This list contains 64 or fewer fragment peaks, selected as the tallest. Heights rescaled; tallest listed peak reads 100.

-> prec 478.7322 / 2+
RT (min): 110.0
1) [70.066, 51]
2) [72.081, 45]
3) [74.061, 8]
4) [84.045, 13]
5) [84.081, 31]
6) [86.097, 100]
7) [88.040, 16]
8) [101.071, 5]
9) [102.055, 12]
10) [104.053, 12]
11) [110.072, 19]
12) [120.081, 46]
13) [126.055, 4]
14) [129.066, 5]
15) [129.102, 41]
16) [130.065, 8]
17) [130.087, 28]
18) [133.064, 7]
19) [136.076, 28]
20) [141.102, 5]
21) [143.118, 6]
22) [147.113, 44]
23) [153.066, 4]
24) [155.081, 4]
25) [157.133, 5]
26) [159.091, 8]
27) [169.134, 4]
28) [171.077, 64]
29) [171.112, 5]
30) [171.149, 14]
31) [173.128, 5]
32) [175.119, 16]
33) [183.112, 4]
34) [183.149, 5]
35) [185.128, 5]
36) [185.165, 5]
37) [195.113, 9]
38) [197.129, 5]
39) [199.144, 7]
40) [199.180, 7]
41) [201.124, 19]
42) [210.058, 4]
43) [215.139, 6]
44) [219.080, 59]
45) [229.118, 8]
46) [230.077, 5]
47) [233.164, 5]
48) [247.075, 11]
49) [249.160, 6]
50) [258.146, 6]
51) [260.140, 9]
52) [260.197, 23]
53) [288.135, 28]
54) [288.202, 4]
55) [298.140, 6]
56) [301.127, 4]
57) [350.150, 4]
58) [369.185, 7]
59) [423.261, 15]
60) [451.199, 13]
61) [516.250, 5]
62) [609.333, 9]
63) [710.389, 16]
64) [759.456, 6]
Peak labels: y(1) +K (147.113), y(2) +L (260.197), y(3) +Y (423.261), y(5) +TW (710.389), b(2) +DM (247.075), y(1)-H2O (129.102), y(1)-NH3 (130.087), a(1) (88.040), a(2) (219.080), int TWY (451.199), immonium T (74.061), immonium K-NH3 (84.081), immonium L/I (86.097), immonium M (104.053), immonium Y (136.076), immonium W (159.091)
Likeliest peptide: DMTWYLK
How sure: fairly high, 95%
Runners-up: none
Mods: none; Molecular formula: C45H65N9O12S; Calculated mass: 955.4473 Da; Precursor mass error: +2.6 ppm; Matched intensity: 46%; Backbone bonds with an ion: 4 of 6; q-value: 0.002; Protein's organism: Caenorhabditis elegans; Neutral mass: 955.450 Da; Residues the ladder does not order: D1-M2, T3-W4

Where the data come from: Species in the dataset: Caenorhabditis elegans and Homo sapiens. Protein digestion was performed with trypsin. Tandem mass spectra were obtained on Q Exactive HF by means of HCD fragmentation.